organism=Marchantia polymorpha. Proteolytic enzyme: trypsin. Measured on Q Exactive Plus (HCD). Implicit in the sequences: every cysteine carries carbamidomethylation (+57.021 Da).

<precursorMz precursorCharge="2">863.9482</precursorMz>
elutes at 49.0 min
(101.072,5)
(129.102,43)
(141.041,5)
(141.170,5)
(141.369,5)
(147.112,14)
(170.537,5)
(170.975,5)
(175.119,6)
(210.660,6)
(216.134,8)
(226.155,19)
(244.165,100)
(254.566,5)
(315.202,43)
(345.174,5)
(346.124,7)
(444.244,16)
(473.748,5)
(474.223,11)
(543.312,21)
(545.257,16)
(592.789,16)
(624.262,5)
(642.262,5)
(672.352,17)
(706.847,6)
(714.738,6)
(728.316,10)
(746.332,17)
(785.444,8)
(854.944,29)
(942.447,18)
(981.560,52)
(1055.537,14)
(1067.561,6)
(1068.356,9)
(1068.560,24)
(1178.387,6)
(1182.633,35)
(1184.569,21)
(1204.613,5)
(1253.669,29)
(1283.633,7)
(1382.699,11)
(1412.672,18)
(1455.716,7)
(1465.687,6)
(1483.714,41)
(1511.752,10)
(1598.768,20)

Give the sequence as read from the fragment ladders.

The precursor at m/z 863.9482, charge 2+, has a neutral mass of 1725.882 Da.

Here is the y series, read from the C-terminus and starting from water plus a proton (19.018):
y1 147.112: +128.094 = K
y2 244.165: +97.053 = P
y3 315.202: +71.037 = A
y4 444.244: +129.042 = E
y5 543.312: +99.068 = V
y6 672.352: +129.040 = E
y7 785.444: +113.092 = L/I
y9 981.560: +196.116 = a gap that fits P + V (order open)
y11 1182.633: +201.073 = a gap that fits N + S (order open)
y12 1253.669: +71.036 = A
y13 1382.699: +129.030 = E
y14 1511.752: +129.053 = E
y15 1598.768: +87.016 = S
The whole peptide (MH+) lies 128.12 above the last y ion, matching K

Here is the b series, read from the N-terminus and starting from a proton (1.007):
b2 216.134: +215.127 = a gap that fits K + S (order open)
b3 345.174: +129.040 = E
b4 474.223: +129.049 = E
b5 545.257: +71.034 = A
b7 746.332: +201.075 = a gap that fits N + S (order open)
b9 942.447: +196.115 = a gap that fits P + V (order open)
b10 1055.537: +113.090 = L/I
b11 1184.569: +129.032 = E
b12 1283.633: +99.064 = V
b13 1412.672: +129.039 = E
b14 1483.714: +71.042 = A
How far from the last b ion to MH+ minus water? 225.16 = a gap that fits K + P (order open)

From these steps alone: KSEEA[201.075 Da][196.115 Da]LEVEAPK. Leu and Ile weigh the same, so both are written L.

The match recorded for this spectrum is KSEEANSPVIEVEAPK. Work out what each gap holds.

201.075 = NS (calculated 201.075)
196.115 = PV (calculated 196.121)
The peptide's calculated mass is 1725.878 Da.

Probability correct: 99%
Peak annotations: y1-H2O+ 129.102 | y1+ 147.112 | b2+ 216.134 | y2-H2O+ 226.155 | y2+ 244.165 | y3+ 315.202 | b3+ 345.174 | int SEE 346.124 | y4+ 444.244 | b4+ 474.223 | y5+ 543.312 | b5+ 545.257 | b11++ 592.789 | b6-NH3+ 642.262 | y6+ 672.352 | b13++ 706.847 | b7-H2O+ 728.316 | b7+ 746.332 | y7+ 785.444 | p-H2O++ 854.944 | b9+ 942.447 | y9+ 981.560 | b10+ 1055.537 | y11+ 1182.633 | b11+ 1184.569 | y12+ 1253.669 | b12+ 1283.633 | y13+ 1382.699 | b13+ 1412.672 | b14+ 1483.714 | y14+ 1511.752 | y15+ 1598.768